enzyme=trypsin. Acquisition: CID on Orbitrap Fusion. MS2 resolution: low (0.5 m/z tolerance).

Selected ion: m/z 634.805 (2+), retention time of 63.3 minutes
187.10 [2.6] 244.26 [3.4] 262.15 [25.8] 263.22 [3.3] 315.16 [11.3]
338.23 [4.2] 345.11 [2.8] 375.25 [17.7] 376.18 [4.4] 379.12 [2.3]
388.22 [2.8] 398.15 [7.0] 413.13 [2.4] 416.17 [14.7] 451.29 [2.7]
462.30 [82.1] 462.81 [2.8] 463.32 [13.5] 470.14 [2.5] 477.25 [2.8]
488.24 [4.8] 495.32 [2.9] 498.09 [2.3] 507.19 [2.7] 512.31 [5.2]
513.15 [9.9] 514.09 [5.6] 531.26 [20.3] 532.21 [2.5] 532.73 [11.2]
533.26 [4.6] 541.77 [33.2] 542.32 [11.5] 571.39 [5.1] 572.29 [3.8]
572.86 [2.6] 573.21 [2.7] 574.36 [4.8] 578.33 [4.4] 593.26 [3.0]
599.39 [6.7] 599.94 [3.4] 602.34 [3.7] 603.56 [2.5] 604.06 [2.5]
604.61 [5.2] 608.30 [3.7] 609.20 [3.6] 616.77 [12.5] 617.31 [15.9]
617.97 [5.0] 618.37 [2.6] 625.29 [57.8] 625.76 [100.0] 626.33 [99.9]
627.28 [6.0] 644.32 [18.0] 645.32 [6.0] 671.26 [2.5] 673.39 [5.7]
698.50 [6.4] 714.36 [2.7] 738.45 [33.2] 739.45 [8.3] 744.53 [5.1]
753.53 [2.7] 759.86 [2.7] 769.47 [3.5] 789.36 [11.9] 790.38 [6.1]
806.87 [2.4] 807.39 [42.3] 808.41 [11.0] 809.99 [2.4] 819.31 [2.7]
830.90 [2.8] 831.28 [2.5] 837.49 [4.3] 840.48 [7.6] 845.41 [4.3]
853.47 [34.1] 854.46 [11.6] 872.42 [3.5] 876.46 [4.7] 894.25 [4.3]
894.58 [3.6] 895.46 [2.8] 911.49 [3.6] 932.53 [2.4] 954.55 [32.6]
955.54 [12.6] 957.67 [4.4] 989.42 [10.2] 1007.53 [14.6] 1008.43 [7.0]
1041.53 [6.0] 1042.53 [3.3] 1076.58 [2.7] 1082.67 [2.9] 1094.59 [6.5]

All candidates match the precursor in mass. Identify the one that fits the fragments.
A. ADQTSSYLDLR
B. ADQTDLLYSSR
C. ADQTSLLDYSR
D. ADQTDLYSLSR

D fits best. b and y ions with a match: 11 for A, 17 for B, 13 for C and 20 for D.

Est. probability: 0.99
Matched peaks: {"b2": 187.10, "y2": 262.15, "b3": 315.16, "y3": 375.25, "y3 13C": 376.18, "a4": 388.22, "b4-H2O": 398.15, "b4": 416.17, "y4": 462.30, "b5-H2O": 513.15, "b5": 531.26, "b5 13C": 532.21, "y9++": 541.77, "y5-NH3": 608.30, "y5": 625.29, "p-H2O++": 625.76, "b6": 644.32, "b6 13C": 645.32, "y6": 738.45, "y6 13C": 739.45, "b7-H2O": 789.36, "b7": 807.39, "b7 13C": 808.41, "y7": 853.47, "y7 13C": 854.46, "b8-H2O": 876.46, "y8": 954.55, "y8 13C": 955.54, "b9-H2O": 989.42, "b9": 1007.53, "b9 13C": 1008.43, "b10-H2O": 1076.58, "y9": 1082.67, "b10": 1094.59}